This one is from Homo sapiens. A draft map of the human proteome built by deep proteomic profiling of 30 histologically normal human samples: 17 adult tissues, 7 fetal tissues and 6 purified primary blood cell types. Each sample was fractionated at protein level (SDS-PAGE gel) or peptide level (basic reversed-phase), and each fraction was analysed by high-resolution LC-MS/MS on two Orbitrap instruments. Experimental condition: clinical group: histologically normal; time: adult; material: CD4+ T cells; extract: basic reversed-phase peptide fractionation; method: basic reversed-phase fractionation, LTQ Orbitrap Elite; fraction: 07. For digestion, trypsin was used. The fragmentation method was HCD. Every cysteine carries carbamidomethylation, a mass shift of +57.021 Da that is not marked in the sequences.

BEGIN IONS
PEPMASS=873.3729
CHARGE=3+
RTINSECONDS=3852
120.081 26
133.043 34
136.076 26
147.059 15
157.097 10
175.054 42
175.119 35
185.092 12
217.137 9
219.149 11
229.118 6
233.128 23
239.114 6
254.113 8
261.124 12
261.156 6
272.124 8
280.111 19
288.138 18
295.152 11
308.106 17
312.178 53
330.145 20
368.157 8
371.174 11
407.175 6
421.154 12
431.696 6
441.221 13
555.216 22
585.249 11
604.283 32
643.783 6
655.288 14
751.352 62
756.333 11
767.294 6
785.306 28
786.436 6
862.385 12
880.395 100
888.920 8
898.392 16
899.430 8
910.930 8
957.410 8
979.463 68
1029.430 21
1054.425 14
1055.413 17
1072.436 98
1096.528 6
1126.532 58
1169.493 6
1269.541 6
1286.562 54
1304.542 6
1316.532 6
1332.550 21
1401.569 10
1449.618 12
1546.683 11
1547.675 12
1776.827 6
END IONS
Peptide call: (carb)-MITEHTSNDPYCFVEFYEHR (high)
Modified residues: carbamylation on the N-terminus; Chemical formula: C115H160N30O37S2; Precursor mass error: -1.3 ppm; Matched intensity: 81%; Species: Homo sapiens; Order not fixed by the main ion series: T3-H5, S7-N8
Peak identities: 120.081: Imm-F, 133.043: Imm-C(cam), 136.076: Imm-Y, 147.059: a1, 175.054: b1, 175.119: y1, 229.118: int VE, 233.128: int PY-CO, 239.114: int HT, 261.124: int PY, 280.111: int CF-CO, 288.138: b2, 295.152: y2-NH3, 308.106: int CF, 312.178: y2, 368.157: int TEH, 371.174: b3-H2O, 407.175: int CFV, 421.154: int PYC, 431.696: y6-H2O²⁺, 441.221: y3, 585.249: b10²⁺, 604.283: y4, 643.783: y9²⁺, 655.288: b5, 751.352: y5, 756.333: b6, 862.385: y6-H2O, 880.395: y6, 957.410: b8, 979.463: y7, 1054.425: b9-H2O, 1055.413: b9-NH3, 1072.436: b9, 1126.532: y8, 1169.493: b10, 1269.541: y9-NH3, 1286.562: y9, 1332.550: b11, 1449.618: y10, 1546.683: y11, 1547.675: y11 M+1